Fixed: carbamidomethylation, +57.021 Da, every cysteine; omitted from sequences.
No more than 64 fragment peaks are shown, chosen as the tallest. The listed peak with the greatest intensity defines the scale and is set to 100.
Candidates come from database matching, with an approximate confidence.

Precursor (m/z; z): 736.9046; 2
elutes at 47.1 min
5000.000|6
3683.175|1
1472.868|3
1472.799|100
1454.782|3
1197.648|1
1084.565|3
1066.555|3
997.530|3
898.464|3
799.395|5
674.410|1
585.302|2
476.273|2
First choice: RAEIDVDVVSIEK
Confidence in the match: 99%
Runners-up: none close
Molecular formula: C63H109N17O23
Calculated mass: 1471.7882 Da
Precursor mass error: +4.4 ppm
Matched intensity: 91%
Backbone bonds with an ion: 6 of 12
Precursor neutral mass: 1471.795 Da
Residues the ladder does not order: R1-D5, V6-D7, E12-K13
Assigned peaks: y(4) (476.273), b(5) (585.302), y(6) (674.410), b(7) (799.395), b(8) (898.464), b(9) (997.530), b(10)-H2O (1066.555), b(10) (1084.565), b(11) (1197.648), prec (1472.799)

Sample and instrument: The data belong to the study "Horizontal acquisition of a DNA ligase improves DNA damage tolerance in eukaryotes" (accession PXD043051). Taxon: Adineta vaga. The sample: material: whole animal soluble protein extract. The protease here was trypsin. Instrument used: timsTOF Pro.